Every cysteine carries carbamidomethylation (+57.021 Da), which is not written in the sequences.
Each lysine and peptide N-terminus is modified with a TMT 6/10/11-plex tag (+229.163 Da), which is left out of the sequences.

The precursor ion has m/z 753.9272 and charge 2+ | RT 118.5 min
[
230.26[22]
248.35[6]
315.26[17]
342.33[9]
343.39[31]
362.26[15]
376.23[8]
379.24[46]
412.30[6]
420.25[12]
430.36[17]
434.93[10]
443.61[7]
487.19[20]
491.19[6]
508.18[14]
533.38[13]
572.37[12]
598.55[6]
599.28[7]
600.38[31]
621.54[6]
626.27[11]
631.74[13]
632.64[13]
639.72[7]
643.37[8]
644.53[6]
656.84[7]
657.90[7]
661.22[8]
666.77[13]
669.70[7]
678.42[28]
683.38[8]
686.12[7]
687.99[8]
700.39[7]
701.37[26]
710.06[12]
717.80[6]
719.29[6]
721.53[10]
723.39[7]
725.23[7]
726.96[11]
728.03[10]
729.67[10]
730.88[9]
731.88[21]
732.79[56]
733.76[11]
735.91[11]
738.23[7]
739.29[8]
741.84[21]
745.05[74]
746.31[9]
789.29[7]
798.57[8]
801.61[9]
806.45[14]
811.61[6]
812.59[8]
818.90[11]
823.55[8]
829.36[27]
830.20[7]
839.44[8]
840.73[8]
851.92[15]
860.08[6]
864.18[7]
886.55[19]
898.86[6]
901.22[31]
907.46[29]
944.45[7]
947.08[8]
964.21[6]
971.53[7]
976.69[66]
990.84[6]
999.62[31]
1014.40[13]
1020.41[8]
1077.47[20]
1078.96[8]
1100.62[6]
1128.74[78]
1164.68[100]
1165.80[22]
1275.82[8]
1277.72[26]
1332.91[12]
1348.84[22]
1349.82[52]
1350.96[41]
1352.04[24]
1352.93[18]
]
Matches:
- LSGLTQGLEFGR	high, 99%
PTMs: only the fixed ones
Elemental formula: C64[13C]4H112N17[15N]O20
Monoisotopic mass: 1505.8405 Da
Mass error: -0.4 ppm
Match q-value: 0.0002
Source protein: IQ calmodulin-binding motif protein (PAPYR_9653, A0ABQ8U7X8)
Protein positions: 27-38
Organism: Paratrimastix pyriformis
Measured neutral mass: 1505.840 Da
Order not fixed by the main ion series: none
Identified fragments: 1164.68 (y11), 1128.74 (b9), 745.05 (parent-H2O++), 379.24 (y3), 600.38 (b4), 343.39 (b1), 999.62 (b8), 907.46 (y8), 678.42 (y6), 829.36 (b6), 701.37 (b5), 1165.80 (y11 iso1), 1077.47 (y10), 487.19 (b3), 886.55 (b7), 315.26 (a1), 430.36 (b2), 362.26 (y3-NH3), 806.45 (y7), 508.18 (y4), 1332.91 (b11), 572.37 (a4), 812.59 (b6-NH3), 1020.41 (y9), 683.38 (b5-H2O), 1275.82 (b10), 971.53 (a8), 830.20 (b6 iso1), 491.19 (y4-NH3), 1100.62 (a9), 811.61 (b6-H2O), 412.30 (b2-H2O)

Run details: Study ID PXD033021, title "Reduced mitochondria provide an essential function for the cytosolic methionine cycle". Organism of origin: Paratrimastix pyriformis. Experimental condition: material: cells; tmt channels: differential centrifugation subcellular fractions (LOPIT). Proteins were subjected to digestion with trypsin. Fragmentation: CID; instrument: Orbitrap Fusion. MS2 resolution: low (0.5 m/z tolerance).